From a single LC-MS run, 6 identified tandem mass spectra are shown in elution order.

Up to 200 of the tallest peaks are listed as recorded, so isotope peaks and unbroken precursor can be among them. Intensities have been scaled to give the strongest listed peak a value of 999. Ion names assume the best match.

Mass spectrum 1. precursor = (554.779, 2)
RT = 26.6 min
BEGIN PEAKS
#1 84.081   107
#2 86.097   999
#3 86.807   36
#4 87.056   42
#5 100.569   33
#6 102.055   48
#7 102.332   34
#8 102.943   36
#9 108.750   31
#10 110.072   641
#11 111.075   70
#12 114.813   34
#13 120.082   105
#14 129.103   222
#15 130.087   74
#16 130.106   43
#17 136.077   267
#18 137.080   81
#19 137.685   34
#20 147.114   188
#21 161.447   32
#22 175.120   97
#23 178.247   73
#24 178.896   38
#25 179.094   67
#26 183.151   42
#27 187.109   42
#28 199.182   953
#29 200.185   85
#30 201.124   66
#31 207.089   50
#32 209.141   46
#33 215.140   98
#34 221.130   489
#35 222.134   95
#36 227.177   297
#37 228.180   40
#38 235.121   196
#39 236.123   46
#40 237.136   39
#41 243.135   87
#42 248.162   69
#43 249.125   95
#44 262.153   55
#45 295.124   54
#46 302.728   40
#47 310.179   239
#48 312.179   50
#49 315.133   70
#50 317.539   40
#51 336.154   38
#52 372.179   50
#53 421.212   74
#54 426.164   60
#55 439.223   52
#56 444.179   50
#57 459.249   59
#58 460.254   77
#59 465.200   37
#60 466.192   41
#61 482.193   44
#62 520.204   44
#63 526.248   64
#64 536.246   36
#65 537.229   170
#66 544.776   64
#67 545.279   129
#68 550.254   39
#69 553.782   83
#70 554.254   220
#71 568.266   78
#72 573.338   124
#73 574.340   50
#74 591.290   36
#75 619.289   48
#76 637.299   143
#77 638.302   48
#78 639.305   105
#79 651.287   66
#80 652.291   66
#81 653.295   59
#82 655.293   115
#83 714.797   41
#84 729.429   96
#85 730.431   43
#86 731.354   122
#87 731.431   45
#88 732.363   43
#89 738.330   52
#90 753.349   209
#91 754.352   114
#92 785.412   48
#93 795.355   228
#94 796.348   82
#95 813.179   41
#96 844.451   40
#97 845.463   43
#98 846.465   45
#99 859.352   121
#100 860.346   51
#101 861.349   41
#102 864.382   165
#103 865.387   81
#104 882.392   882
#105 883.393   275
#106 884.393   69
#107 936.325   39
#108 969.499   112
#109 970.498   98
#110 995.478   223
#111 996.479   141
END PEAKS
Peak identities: 147.114 y_1 +K | 310.179 y_2 +Y | 439.223 y_3 +E | 568.266 y_4 +E | 639.305 y_5 +A | 753.349 y_6 +N | 882.392 y_7 +E | 995.478 y_8 +L | 227.177 b_2 +LL | 129.103 y_1-H2O | 130.087 y_1-NH3 | 421.212 y_3-H2O | 550.254 y_4-H2O | 864.382 y_7-H2O | 199.182 a_2 | 215.140 internal-LE-CO | 243.135 internal-LE | 315.133 internal-ENA | 444.179 internal-ENAE | 84.081 K-NH3 immonium | 86.097 L/I immonium | 87.056 N immonium | 102.055 E immonium | 136.077 Y immonium | 130.106 y_1-H2O M+1 | 200.185 a_2 M+1 | 228.180 b_2 M+1 | 754.352 y_6 M+1 | 865.387 y_7-H2O M+1 | 883.393 y_7 M+1 | 884.393 y_7 M+2 | 996.479 y_8 M+1
Leading candidate: LLENAEEYK, probability 0.99

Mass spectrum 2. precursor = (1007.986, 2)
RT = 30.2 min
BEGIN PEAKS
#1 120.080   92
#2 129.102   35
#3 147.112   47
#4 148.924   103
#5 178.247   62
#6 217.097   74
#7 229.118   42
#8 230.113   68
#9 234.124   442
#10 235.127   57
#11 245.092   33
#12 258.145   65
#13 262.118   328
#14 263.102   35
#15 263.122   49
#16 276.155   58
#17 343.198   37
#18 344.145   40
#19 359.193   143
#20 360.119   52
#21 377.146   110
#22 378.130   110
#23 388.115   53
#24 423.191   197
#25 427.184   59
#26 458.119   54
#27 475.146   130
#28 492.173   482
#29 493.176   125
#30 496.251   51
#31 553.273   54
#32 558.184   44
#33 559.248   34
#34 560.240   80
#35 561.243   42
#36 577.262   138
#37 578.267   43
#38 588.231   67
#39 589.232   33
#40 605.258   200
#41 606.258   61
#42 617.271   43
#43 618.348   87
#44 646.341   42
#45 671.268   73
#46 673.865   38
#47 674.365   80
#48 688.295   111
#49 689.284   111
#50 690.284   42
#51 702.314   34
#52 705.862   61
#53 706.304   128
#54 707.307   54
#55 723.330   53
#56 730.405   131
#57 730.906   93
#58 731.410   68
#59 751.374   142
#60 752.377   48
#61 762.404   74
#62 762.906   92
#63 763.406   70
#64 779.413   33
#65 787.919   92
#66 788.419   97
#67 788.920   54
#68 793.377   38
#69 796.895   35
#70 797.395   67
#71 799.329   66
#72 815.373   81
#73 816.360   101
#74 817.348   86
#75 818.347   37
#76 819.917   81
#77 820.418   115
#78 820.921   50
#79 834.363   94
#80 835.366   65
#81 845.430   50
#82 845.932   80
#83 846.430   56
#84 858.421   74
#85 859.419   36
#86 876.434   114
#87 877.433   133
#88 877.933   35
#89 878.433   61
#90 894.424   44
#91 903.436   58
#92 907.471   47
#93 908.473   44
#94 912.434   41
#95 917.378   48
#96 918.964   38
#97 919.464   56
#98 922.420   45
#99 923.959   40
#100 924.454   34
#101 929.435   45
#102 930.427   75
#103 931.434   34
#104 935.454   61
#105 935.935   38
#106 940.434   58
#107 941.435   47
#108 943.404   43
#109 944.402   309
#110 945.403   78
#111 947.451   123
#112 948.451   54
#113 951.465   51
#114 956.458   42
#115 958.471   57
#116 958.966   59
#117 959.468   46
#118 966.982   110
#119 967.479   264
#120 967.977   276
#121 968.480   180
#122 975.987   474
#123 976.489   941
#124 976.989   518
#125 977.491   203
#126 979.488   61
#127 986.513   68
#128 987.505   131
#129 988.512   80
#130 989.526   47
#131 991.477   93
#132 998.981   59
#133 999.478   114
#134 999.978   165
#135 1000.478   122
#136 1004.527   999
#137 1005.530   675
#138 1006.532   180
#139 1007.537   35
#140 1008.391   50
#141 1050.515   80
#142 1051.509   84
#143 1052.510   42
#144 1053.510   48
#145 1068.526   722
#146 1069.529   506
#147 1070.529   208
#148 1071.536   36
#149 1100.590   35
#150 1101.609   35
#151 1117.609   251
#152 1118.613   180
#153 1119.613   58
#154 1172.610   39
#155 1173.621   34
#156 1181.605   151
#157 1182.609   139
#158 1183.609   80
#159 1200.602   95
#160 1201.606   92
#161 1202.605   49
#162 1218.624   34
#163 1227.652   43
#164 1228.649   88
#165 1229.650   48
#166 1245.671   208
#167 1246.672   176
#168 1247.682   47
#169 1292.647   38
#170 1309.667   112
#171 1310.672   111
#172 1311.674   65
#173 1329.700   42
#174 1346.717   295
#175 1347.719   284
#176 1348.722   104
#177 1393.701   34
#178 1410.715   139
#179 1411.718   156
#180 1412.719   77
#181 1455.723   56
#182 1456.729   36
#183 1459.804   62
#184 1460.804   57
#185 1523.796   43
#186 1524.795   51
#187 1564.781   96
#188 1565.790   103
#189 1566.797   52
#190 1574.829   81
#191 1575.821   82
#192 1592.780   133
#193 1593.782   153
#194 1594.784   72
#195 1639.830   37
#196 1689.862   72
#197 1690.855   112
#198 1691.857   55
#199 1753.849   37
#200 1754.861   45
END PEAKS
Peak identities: 147.112 y_1 +K | 276.155 y_2 +E | 423.191 y_3 +M(ox) | 617.271 y_5 +GH | 815.373 y_7 +PT | 1068.526 y_9 +PR | 1181.605 y_10 +I | 1309.667 y_11 +Q | 1410.715 y_12 +T | 705.862 y_12++ | 1523.796 y_13 +L | 762.404 y_13++ | 819.917 y_14++ +D | 1753.849 y_15 +D | 877.433 y_15++ | 262.118 b_2 +NF | 377.146 b_3 +D | 492.173 b_4 +D | 605.258 b_5 +L | 706.304 b_6 +T | 834.363 b_7 +Q | 947.451 b_8 +I | 1200.602 b_10 +PR | 1455.723 b_13 +PTG | 1592.780 b_14 +H | 796.895 b_14++ | 129.102 y_1-H2O | 258.145 y_2-H2O | 359.193 y_3-CH4SO | 496.251 y_4-CH4SO | 553.273 y_5-CH4SO | 751.374 y_7-CH4SO | 907.471 y_8-CH4SO | 1004.527 y_9-CH4SO | 1050.515 y_9-H2O | 1051.509 y_9-NH3 | 1117.609 y_10-CH4SO | 1245.671 y_11-CH4SO | 1292.647 y_11-NH3 | 1346.717 y_12-CH4SO | 1393.701 y_12-NH3 | 673.865 y_12-CH4SO++ | 1459.804 y_13-CH4SO | 730.405 y_13-CH4SO++ | 1574.829 y_14-CH4SO | 787.919 y_14-CH4SO++ | 1689.862 y_15-CH4SO | 845.430 y_15-CH4SO++ | 245.092 b_2-NH3 | 360.119 b_3-NH3 | 475.146 b_4-NH3 | 588.231 b_5-NH3 | 688.295 b_6-H2O | 689.284 b_6-NH3 | 816.360 b_7-H2O | 929.435 b_8-H2O | 930.427 b_8-NH3 | 234.124 a_2 | 577.262 a_5 | 1172.610 a_10 | 1564.781 a_14 | 975.987 p-CH4SO++ | 998.981 p-H2O++ | 999.478 p-NH3++ | 343.198 internal-LTQ | 344.145 internal-DDL | 378.130 internal-FDD | 646.341 internal-PRPTGH | 120.080 F immonium | 235.127 a_2 M+1 | 263.122 b_2 M+1 | 493.176 b_4 M+1 | 578.267 a_5 M+1 | 589.232 b_5-NH3 M+1 | 606.258 b_5 M+1 | 690.284 b_6-NH3 M+1 | 707.307 b_6 M+1 | 730.906 y_13-CH4SO++ M+1 | 731.410 y_13-CH4SO++ M+2 | 752.377 y_7-CH4SO M+1 | 762.906 y_13++ M+1 | 763.406 y_13++ M+2 | 788.419 y_14-CH4SO++ M+1 | 788.920 y_14-CH4SO++ M+2 | 820.418 y_14++ M+1 | 820.921 y_14++ M+2 | 835.366 b_7 M+1 | 845.932 y_15-CH4SO++ M+1 | 846.430 y_15-CH4SO++ M+2 | 877.933 y_15++ M+1 | 878.433 y_15++ M+2 | 908.473 y_8-CH4SO M+1 | 931.434 b_8-NH3 M+1 | 948.451 b_8 M+1 | 976.489 p-CH4SO++ M+1 | 976.989 p-CH4SO++ M+2 | 977.491 p-CH4SO++ M+3 | 999.978 p-NH3++ M+1 | 1000.478 p-NH3++ M+2 | 1005.530 y_9-CH4SO M+1 | 1006.532 y_9-CH4SO M+2 | 1007.537 y_9-CH4SO M+3 | 1052.510 y_9-NH3 M+1 | 1053.510 y_9-NH3 M+2 | 1069.529 y_9 M+1 | 1070.529 y_9 M+2 | 1071.536 y_9 M+3 | 1118.613 y_10-CH4SO M+1 | 1119.613 y_10-CH4SO M+2 | 1173.621 a_10 M+1 | 1182.609 y_10 M+1 | 1183.609 y_10 M+2 | 1201.606 b_10 M+1 | 1202.605 b_10 M+2 | 1246.672 y_11-CH4SO M+1 | 1247.682 y_11-CH4SO M+2 | 1310.672 y_11 M+1 | 1311.674 y_11 M+2 | 1347.719 y_12-CH4SO M+1 | 1348.722 y_12-CH4SO M+2 | 1411.718 y_12 M+1 | 1412.719 y_12 M+2 | 1456.729 b_13 M+1 | 1460.804 y_13-CH4SO M+1 | 1524.795 y_13 M+1 | 1565.790 a_14 M+1 | 1566.797 a_14 M+2 | 1575.821 y_14-CH4SO M+1 | 1593.782 b_14 M+1 | 1594.784 b_14 M+2 | 1690.855 y_15-CH4SO M+1 | 1691.857 y_15-CH4SO M+2 | 1754.861 y_15 M+1
Leading candidate: NFDDLTQIPRPTGHM(ox)EK, probability 0.99

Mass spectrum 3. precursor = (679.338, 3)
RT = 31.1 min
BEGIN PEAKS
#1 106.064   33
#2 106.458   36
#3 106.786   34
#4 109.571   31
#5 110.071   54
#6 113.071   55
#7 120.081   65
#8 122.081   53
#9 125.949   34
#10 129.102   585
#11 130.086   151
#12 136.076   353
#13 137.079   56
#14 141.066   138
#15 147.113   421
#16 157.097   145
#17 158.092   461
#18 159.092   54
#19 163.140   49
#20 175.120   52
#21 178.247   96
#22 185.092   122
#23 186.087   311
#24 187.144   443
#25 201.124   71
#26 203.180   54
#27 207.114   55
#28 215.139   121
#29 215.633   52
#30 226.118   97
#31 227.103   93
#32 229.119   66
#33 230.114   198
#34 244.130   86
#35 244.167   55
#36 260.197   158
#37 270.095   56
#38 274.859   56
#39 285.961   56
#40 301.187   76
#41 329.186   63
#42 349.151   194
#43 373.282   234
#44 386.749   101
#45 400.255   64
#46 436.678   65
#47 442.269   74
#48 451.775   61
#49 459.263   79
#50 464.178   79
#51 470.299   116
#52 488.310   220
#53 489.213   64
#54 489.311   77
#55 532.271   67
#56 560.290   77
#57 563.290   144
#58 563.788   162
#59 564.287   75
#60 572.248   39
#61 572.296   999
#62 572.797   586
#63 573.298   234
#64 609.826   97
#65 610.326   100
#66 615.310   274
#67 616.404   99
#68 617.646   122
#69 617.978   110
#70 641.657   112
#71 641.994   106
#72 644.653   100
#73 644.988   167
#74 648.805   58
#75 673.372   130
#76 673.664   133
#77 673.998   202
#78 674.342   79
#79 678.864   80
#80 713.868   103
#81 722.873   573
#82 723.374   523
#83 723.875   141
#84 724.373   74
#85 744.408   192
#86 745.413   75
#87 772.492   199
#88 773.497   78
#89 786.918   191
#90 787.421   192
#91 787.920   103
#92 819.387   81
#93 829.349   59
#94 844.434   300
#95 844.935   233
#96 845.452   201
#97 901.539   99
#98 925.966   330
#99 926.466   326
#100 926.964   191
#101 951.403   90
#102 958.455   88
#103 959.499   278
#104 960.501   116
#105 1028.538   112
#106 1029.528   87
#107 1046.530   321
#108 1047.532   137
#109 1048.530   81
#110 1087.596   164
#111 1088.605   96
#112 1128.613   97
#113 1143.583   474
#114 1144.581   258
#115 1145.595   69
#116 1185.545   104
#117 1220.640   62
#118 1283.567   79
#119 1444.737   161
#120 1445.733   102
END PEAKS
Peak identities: 147.113 y_1 +K | 260.197 y_2 +L | 373.282 y_3 +L | 187.144 y_3++ | 244.167 y_4++ +N | 609.826 y_11++ | 674.342 y_12++ +E | 1444.737 y_13 +P | 722.873 y_13++ | 786.918 y_14++ +K | 844.434 y_15++ +D | 563.290 y_15+++ | 925.966 y_16++ +Y | 617.646 y_16+++ | 186.087 b_2 +NA | 349.151 b_3 +Y | 464.178 b_4 +D | 129.102 y_1-H2O | 130.086 y_1-NH3 | 470.299 y_4-NH3 | 713.868 y_13-H2O++ | 158.092 a_2 | 673.664 p-NH3+++ | 136.076 Y immonium | 137.079 Y immonium M+1 | 610.326 y_11++ M+1 | 617.978 y_16+++ M+1 | 673.998 p-NH3+++ M+1 | 723.374 y_13++ M+1 | 723.875 y_13++ M+2 | 724.373 y_13++ M+3 | 787.421 y_14++ M+1 | 787.920 y_14++ M+2 | 844.935 y_15++ M+1 | 926.466 y_16++ M+1 | 926.964 y_16++ M+2 | 1445.733 y_13 M+1
Leading candidate: NAYDKPEM(ox)GEEGVINLLK, probability 0.99

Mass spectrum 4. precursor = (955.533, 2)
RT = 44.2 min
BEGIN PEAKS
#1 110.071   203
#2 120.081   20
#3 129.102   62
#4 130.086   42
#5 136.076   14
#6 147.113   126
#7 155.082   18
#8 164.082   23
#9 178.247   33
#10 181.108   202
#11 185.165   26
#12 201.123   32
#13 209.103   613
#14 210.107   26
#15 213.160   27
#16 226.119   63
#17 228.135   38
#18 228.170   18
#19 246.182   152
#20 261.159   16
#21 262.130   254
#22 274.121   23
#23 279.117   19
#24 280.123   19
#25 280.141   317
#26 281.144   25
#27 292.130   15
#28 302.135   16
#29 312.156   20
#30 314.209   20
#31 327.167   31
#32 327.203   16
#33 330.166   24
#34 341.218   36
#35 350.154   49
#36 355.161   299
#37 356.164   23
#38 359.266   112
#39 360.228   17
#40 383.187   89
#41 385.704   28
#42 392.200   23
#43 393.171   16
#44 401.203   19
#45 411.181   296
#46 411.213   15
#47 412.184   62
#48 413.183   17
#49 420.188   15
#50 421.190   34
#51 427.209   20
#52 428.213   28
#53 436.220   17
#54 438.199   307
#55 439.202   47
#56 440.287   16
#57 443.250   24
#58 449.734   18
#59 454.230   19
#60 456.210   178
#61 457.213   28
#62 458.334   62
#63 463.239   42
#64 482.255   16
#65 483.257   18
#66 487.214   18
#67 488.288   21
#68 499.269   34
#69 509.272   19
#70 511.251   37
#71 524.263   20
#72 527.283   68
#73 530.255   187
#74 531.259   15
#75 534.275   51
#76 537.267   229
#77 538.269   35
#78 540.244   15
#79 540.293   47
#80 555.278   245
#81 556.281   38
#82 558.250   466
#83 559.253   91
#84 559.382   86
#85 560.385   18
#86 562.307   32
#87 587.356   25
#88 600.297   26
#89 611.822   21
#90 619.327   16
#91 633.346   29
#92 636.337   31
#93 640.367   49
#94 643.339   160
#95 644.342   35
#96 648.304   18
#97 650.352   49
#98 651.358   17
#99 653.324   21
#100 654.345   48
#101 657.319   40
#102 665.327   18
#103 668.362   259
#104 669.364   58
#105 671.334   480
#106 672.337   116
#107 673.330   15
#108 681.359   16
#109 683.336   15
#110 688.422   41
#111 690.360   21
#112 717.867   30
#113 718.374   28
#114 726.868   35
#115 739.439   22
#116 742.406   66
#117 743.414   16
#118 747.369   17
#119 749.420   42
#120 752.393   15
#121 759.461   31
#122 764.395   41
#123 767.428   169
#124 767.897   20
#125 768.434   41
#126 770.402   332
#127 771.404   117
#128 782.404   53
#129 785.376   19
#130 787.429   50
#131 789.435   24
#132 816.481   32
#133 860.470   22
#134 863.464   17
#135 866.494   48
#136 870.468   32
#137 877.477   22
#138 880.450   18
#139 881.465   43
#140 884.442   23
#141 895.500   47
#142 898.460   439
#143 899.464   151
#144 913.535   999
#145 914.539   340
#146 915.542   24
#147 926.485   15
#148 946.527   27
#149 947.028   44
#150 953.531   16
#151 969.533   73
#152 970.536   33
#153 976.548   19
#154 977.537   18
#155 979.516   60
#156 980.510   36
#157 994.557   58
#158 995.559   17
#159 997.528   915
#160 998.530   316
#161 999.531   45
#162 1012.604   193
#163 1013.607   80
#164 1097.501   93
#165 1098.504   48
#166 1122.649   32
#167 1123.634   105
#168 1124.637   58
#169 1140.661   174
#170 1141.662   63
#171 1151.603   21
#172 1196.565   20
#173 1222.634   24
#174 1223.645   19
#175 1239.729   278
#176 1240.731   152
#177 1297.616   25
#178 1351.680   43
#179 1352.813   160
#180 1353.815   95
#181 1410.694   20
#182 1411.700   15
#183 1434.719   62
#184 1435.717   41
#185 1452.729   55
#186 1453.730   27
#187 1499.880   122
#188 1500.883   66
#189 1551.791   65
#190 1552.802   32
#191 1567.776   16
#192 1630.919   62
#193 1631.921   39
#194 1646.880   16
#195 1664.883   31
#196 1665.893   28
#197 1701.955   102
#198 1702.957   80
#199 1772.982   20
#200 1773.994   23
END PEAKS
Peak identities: 147.113 y_1 +K | 246.182 y_2 +V | 359.266 y_3 +I | 458.334 y_4 +V | 559.382 y_5 +T | 688.422 y_6 +E | 759.461 y_7 +A | 816.481 y_8 +G | 913.535 y_9 +P | 1012.604 y_10 +V | 1140.661 y_11 +Q | 1239.729 y_12 +V | 1352.813 y_13 +I | 1499.880 y_14 +F | 1630.919 y_15 +M | 1701.955 y_16 +A | 209.103 b_2 +HA | 280.141 b_3 +A | 411.181 b_4 +M | 558.250 b_5 +F | 671.334 b_6 +I | 770.402 b_7 +V | 898.460 b_8 +Q | 997.528 b_9 +V | 499.269 b_9++ | 1151.603 b_11 +PG | 1222.634 b_12 +A | 611.822 b_12++ | 1351.680 b_13 +E | 1452.729 b_14 +T | 726.868 b_14++ | 1551.791 b_15 +V | 1664.883 b_16 +I | 129.102 y_1-H2O | 130.086 y_1-NH3 | 228.170 y_2-H2O | 1122.649 y_11-H2O | 1123.634 y_11-NH3 | 262.130 b_3-H2O | 393.171 b_4-H2O | 540.244 b_5-H2O | 653.324 b_6-H2O | 752.393 b_7-H2O | 880.450 b_8-H2O | 979.516 b_9-H2O | 1434.719 b_14-H2O | 717.867 b_14-H2O++ | 767.897 b_15-NH3++ | 1646.880 b_16-H2O | 181.108 a_2 | 383.187 a_4 | 530.255 a_5 | 643.339 a_6 | 742.406 a_7 | 870.468 a_8 | 969.533 a_9 | 946.527 p-H2O++ | 155.082 internal-PG | 185.165 internal-IV-CO | 201.123 internal-TV | 213.160 internal-IV | 226.119 internal-PGA | 228.135 internal-VQ | 261.159 internal-FI | 274.121 internal-AAM | 279.117 internal-MF | 302.135 internal-AET | 312.156 internal-ETV-H2O | 314.209 internal-TVI | 327.203 internal-VQV | 330.166 internal-ETV | 341.218 internal-IVQ | 350.154 internal-AMF | 355.161 internal-PGAE | 360.228 internal-FIV | 392.200 internal-MFI | 401.203 internal-AETV | 421.190 internal-AAMF | 440.287 internal-IVQV | 443.250 internal-ETVI | 456.210 internal-PGAET | 463.239 internal-AMFI | 488.288 internal-FIVQ | 555.278 internal-PGAETV | 110.071 H immonium | 120.081 F immonium | 210.107 b_2 M+1 | 281.144 b_3 M+1 | 356.164 internal-PGAE M+1 | 412.184 b_4 M+1 | 413.183 b_4 M+2 | 457.213 internal-PGAET M+1 | 531.259 a_5 M+1 | 556.281 internal-PGAETV M+1 | 559.253 b_5 M+1 | 560.385 y_5 M+1 | 644.342 a_6 M+1 | 672.337 b_6 M+1 | 718.374 b_14-H2O++ M+1 | 743.414 a_7 M+1 | 771.404 b_7 M+1 | 899.464 b_8 M+1 | 914.539 y_9 M+1 | 915.542 y_9 M+2 | 947.028 p-H2O++ M+1 | 970.536 a_9 M+1 | 998.530 b_9 M+1 | 999.531 b_9 M+2 | 1013.607 y_10 M+1 | 1124.637 y_11-NH3 M+1 | 1141.662 y_11 M+1 | 1223.645 b_12 M+1 | 1240.731 y_12 M+1 | 1353.815 y_13 M+1 | 1435.717 b_14-H2O M+1 | 1453.730 b_14 M+1 | 1500.883 y_14 M+1 | 1552.802 b_15 M+1 | 1631.921 y_15 M+1 | 1665.893 b_16 M+1 | 1702.957 y_16 M+1
Leading candidate: HAAMFIVQVPGAETVIVK, probability 0.99

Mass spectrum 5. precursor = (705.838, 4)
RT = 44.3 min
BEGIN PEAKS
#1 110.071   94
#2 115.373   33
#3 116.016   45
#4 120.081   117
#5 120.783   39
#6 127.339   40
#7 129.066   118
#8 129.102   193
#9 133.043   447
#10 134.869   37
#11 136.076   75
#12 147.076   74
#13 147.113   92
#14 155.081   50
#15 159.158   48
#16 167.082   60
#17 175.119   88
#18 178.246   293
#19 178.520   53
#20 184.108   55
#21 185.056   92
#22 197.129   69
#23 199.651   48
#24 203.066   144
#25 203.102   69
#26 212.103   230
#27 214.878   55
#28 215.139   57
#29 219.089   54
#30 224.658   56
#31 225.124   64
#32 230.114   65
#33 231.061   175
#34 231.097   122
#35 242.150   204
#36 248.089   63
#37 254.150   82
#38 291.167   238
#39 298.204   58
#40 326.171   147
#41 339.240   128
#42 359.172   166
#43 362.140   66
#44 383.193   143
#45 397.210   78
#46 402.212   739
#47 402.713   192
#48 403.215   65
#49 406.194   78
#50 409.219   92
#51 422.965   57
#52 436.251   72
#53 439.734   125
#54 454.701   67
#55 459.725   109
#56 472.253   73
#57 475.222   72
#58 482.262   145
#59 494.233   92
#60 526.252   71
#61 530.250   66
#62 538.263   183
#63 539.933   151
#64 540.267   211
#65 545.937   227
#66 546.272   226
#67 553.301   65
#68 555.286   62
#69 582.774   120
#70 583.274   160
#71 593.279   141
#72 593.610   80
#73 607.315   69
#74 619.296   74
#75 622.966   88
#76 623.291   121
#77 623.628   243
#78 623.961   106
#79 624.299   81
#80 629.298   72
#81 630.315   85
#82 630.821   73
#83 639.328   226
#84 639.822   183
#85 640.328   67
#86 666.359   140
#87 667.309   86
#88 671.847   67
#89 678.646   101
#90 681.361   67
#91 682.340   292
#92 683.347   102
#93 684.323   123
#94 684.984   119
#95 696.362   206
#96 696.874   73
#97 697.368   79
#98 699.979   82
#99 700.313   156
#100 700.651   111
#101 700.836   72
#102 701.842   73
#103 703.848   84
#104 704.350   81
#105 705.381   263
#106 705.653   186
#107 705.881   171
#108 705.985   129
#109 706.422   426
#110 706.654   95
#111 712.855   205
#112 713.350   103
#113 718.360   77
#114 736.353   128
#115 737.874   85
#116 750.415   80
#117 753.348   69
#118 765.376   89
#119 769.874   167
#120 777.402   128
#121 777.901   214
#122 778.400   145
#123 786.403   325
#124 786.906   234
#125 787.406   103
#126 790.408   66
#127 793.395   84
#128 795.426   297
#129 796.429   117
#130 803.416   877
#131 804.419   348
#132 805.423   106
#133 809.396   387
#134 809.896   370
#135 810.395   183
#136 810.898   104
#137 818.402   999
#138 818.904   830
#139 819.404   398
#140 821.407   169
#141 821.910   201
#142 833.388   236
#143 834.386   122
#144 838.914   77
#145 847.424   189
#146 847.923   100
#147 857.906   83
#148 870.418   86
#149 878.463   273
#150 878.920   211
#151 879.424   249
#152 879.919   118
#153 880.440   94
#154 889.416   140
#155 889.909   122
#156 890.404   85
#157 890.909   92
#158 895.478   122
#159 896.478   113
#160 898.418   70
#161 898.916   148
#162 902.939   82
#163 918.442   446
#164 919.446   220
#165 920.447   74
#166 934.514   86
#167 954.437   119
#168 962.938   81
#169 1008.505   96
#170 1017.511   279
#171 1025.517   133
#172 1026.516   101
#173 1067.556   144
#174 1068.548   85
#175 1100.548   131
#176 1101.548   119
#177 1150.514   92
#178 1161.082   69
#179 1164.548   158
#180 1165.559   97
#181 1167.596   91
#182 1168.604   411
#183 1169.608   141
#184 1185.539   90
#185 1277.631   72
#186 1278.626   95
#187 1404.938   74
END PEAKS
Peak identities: 175.119 y_1 +R | 409.219 y_3 +FS | 538.263 y_4 +E | 666.359 y_5 +K | 803.416 y_6 +H | 402.212 y_6++ | 918.442 y_7 +D | 459.725 y_7++ | 1017.511 y_8 +V | 1164.548 y_9 +M(ox) | 582.774 y_9++ | 1277.631 y_10 +L | 712.855 y_11++ +F | 769.874 y_12++ +N | 818.402 y_13++ +P | 545.937 y_13+++ | 898.418 y_14++ +C(cam) | 962.938 y_15++ +E | 254.150 b_3 +VGP | 482.262 b_5 +LD | 553.301 b_6 +A | 682.340 b_7 +E | 795.426 b_8 +L | 1025.517 b_10 +TE | 1185.539 b_11 +C(cam) | 1100.548 y_9-CH4SO | 630.315 y_10-H2O++ | 703.848 y_11-H2O++ | 737.874 y_12-CH4SO++ | 786.403 y_13-CH4SO++ | 809.396 y_13-H2O++ | 889.416 y_14-H2O++ | 878.463 b_9-H2O | 129.102 a_2 | 155.081 internal-GP | 184.108 internal-PN-CO | 197.129 internal-LT-H2O | 203.102 internal-TE-CO | 212.103 internal-PN | 215.139 internal-LT | 231.097 internal-TE | 326.171 internal-PLD | 359.172 internal-PNF | 362.140 internal-M(ox)VD | 383.193 internal-GPLD | 397.210 internal-PLDA | 472.253 internal-PNFL | 475.222 internal-LM(ox)VD | 526.252 internal-PLDAE | 619.296 internal-PNFLM(ox) | 718.360 internal-PNFLM(ox)V | 110.071 H immonium | 120.081 F immonium | 133.043 C(cam) immonium | 402.713 y_6++ M+1 | 403.215 y_6++ M+2 | 546.272 y_13+++ M+1 | 583.274 y_9++ M+1 | 630.821 y_10-H2O++ M+1 | 683.347 b_7 M+1 | 704.350 y_11-H2O++ M+1 | 713.350 y_11++ M+1 | 786.906 y_13-CH4SO++ M+1 | 787.406 y_13-CH4SO++ M+2 | 796.429 b_8 M+1 | 804.419 y_6 M+1 | 805.423 y_6 M+2 | 809.896 y_13-H2O++ M+1 | 810.395 y_13-H2O++ M+2 | 810.898 y_13-H2O++ M+3 | 818.904 y_13++ M+1 | 819.404 y_13++ M+2 | 898.916 y_14++ M+1 | 919.446 y_7 M+1 | 920.447 y_7 M+2 | 1026.516 b_10 M+1 | 1101.548 y_9-CH4SO M+1 | 1165.559 y_9 M+1 | 1278.626 y_10 M+1
Leading candidate: VGPLDAELTEC(cam)PNFLM(ox)VDHKEFSR, probability 0.99

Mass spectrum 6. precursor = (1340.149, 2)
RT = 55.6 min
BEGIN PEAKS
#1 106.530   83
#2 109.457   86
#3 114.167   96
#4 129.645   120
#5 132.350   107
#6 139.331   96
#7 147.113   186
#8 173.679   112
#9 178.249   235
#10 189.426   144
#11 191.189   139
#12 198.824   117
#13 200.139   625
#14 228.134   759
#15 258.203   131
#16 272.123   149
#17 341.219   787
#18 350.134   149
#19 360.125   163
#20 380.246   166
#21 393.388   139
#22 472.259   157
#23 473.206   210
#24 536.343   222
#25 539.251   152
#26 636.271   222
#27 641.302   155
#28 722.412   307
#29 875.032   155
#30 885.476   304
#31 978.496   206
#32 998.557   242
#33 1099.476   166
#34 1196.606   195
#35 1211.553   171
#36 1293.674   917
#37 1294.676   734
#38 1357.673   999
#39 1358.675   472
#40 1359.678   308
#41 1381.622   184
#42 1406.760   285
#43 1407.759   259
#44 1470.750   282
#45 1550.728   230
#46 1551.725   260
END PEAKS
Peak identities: 147.113 y_1 +K | 536.343 y_4 +YLI | 722.412 y_6 +GE | 885.476 y_7 +Y | 998.557 y_8 +I | 1357.673 y_11 +PM(ox)D | 1470.750 y_12 +L | 228.134 b_2 +NI | 341.219 b_3 +I | 472.259 b_4 +M | 1293.674 y_11-CH4SO | 1406.760 y_12-CH4SO | 200.139 a_2 | 350.134 internal-GEY | 360.125 internal-PM(ox)D | 473.206 internal-LPM(ox)D | 636.271 internal-PM(ox)DIY | 1294.676 y_11-CH4SO M+1 | 1358.675 y_11 M+1 | 1359.678 y_11 M+2 | 1407.759 y_12-CH4SO M+1
Leading candidate: NIIMSGEYDSVLPM(ox)DIYGEYLIK, probability 0.90

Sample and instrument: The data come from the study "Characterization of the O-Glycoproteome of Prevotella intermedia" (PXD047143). The analysed material came from Prevotella intermedia ATCC 25611 = DSM 20706. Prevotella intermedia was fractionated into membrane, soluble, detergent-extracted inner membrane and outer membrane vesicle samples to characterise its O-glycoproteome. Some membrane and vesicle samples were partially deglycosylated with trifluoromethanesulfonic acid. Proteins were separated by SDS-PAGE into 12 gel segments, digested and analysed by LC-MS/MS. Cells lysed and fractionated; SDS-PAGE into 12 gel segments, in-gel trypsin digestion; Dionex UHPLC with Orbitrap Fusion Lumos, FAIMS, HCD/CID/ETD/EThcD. Recorded for this sample: strain: ATCC 25611. Digestion enzyme: trypsin. Instrument = Orbitrap Fusion Lumos.